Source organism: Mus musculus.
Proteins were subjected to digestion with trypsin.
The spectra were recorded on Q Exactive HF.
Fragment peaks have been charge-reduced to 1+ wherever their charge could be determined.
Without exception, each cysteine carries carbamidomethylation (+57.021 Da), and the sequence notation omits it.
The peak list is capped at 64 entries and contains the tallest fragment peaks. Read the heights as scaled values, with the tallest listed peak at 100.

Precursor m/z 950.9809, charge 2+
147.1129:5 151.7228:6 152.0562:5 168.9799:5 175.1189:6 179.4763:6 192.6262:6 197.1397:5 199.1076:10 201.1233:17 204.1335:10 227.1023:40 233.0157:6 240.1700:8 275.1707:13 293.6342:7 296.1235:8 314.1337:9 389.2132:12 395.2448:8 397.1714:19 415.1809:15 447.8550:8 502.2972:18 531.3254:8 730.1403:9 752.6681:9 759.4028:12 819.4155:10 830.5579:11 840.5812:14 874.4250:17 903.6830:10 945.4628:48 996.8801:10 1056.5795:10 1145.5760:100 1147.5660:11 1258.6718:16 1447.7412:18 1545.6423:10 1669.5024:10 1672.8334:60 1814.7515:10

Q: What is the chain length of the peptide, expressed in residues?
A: 18 amino acid residues.

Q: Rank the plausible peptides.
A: EVPESTISLADQELNAGK (prob. 99%)

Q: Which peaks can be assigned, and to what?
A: 1145.5760 [y11] | 1672.8334 [y16] | 945.4628 [y9] | 227.1023 [int(PE)] | 502.2972 [y5] | 874.4250 [y8] | 201.1233 [a2] | 1258.6718 [y12] | 415.1809 [int(PEST)] | 275.1707 [y3] | 759.4028 [y7] | 389.2132 [y4] | 199.1076 [int(PE-CO)] | 204.1335 [y2] | 314.1337 [int(PES)] | 296.1235 [int(PES-H2O)] | 147.1129 [y1]

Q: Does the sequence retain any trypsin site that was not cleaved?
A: No missed sites.

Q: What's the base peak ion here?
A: The signal at m/z 1145.5760 corresponds to y11, namely the last 11 residues (SLADQELNAGK), charge 1+.